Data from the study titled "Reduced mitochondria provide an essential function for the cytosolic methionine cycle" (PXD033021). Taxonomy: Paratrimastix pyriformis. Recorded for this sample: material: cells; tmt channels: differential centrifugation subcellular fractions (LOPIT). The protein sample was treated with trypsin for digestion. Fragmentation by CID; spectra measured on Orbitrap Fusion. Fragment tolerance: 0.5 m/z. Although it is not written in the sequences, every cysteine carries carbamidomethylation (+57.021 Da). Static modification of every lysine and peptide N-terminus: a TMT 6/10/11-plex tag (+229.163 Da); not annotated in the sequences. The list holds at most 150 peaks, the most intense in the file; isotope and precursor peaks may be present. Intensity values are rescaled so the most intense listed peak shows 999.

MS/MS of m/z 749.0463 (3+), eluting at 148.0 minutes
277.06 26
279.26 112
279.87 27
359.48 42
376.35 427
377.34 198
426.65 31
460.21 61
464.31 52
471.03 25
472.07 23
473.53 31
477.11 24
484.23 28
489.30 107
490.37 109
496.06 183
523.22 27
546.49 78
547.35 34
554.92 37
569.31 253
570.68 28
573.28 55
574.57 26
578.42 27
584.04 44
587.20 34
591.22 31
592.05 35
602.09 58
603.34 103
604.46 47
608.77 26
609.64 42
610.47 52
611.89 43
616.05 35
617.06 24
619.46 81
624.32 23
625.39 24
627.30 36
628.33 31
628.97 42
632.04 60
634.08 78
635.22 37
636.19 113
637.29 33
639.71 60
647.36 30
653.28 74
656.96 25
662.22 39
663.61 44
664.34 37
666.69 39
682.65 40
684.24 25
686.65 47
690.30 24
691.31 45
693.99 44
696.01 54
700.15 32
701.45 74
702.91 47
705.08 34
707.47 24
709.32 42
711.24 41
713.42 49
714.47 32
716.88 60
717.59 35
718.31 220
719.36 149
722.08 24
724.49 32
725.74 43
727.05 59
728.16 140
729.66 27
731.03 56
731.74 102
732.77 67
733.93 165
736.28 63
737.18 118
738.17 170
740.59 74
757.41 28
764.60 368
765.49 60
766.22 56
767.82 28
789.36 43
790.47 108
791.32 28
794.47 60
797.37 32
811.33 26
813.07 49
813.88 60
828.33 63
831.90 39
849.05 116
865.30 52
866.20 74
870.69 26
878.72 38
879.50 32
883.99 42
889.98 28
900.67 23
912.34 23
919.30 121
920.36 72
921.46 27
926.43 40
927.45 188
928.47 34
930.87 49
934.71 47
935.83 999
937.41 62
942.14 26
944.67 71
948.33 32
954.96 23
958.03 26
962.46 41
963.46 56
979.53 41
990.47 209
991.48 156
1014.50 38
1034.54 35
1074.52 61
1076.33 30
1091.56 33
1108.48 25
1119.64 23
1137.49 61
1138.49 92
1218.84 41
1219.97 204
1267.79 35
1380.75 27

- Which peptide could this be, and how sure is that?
  SYFYEAFENFDNLK (confidence 0.99)

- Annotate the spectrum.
  y_1: 376.35
y_2: 489.30
y_6++: 490.37
b_7++: 569.31
y_3: 603.34
y_3 isotope: 604.46
y_8-H2O++: 619.46
b_3: 627.30
y_4: 718.31
y_10++: 728.16
b_10++: 764.60
b_4: 790.47
b_4 isotope: 791.32
b_5: 919.30
b_5 isotope: 920.36
b_13++: 935.83
y_6: 979.53
b_6: 990.47
b_6 isotope: 991.48
y_7: 1108.48
b_7: 1137.49

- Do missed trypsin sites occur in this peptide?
  It has none.